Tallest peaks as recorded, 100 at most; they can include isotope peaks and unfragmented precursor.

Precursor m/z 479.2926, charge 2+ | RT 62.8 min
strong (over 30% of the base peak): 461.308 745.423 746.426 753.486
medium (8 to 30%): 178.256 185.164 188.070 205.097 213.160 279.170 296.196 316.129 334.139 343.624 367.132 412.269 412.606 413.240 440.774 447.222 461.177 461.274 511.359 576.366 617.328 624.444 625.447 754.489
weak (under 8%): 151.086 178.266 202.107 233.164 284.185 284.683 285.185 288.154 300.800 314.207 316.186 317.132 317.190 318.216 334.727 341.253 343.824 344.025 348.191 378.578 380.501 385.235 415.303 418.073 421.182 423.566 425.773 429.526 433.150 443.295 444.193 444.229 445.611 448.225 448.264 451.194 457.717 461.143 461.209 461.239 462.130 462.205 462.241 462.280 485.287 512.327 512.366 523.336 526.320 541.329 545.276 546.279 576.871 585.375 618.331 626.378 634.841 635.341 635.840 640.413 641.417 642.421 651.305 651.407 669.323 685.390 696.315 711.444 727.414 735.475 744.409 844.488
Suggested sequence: IVKVAIEW
Probability: 0.99
Modifications: none; Calculated monoisotopic mass: 956.5695 Da; Neutral mass: 956.571 Da; Order taken from the database: V4-A5
Assignments: y1 at 205.097, y2 at 334.139, y3 at 447.222, y5 at 617.328, y6 at 745.423, y7 at 844.488, b2 at 213.160, b3 at 341.253, b5 at 511.359, b6 at 624.444, b7 at 753.486, y2-18 at 316.129, y6-18 at 727.414, b7-18 at 735.475, a2 at 185.164, int VAIE at 413.240, y2-18 M+1 at 317.132, y3 M+1 at 448.225, b5 M+1 at 512.366, y5 M+1 at 618.331, b6 M+1 at 625.447, y6 M+1 at 746.426, b7 M+1 at 754.489

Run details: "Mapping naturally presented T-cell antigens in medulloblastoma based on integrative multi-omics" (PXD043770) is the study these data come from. The sample analysed here came from Homo sapiens. The analysis was done without digesting the sample with a protease. Peptides were fragmented with CID and the spectra were recorded on Orbitrap Fusion Lumos.